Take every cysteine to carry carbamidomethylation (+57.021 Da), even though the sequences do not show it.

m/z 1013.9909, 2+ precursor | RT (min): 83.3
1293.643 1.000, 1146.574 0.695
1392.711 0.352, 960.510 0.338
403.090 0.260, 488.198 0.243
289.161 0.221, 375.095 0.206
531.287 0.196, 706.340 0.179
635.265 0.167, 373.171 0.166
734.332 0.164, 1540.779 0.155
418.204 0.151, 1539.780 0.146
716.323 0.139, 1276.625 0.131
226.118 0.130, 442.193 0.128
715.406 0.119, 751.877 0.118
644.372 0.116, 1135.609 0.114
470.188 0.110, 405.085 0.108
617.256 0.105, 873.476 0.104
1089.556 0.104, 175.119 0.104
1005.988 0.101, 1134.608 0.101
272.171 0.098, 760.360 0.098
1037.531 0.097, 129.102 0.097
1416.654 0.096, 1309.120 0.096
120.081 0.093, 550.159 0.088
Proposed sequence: (+27.99)-KSEDFVFGESSAALLENR
Match confidence: 65%
Runners-up: K(+27.99)SEDFVFGESSAALLENR (20%)
Peak annotations (first sequence): Imm-F at 120.08, a1 at 129.10, y1 at 175.12, b2-H2O at 226.12, y2 at 289.16, b3 at 373.17, y3 at 418.20, b4-H2O at 470.19, b4 at 488.20, y4 at 531.29, b5-H2O at 617.26, b5 at 635.27, y5 at 644.37, a6 at 706.34, y6 at 715.41, b6-H2O at 716.32, b6 at 734.33, y8 at 873.48, y9 at 960.51, y10 at 1089.56, y11 at 1146.57, y12-NH3 at 1276.63, y12 at 1293.64, y13 at 1392.71, y14 at 1539.78, y14+i at 1540.78

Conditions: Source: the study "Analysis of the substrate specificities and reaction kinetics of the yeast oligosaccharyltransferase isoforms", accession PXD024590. Biological source: Saccharomyces cerevisiae. Sample conditions: strain: BY4742 derivative; material: purified oligosaccharyltransferase complex; genotype: OST3 complex only (ost6 deletion, OST3 overexpression, OST4-1D4 tag); extract: tryptic peptides, EndoH deglycosylated. Digestion was done with trypsin. MS2 spectra: HCD, acquired on Q Exactive.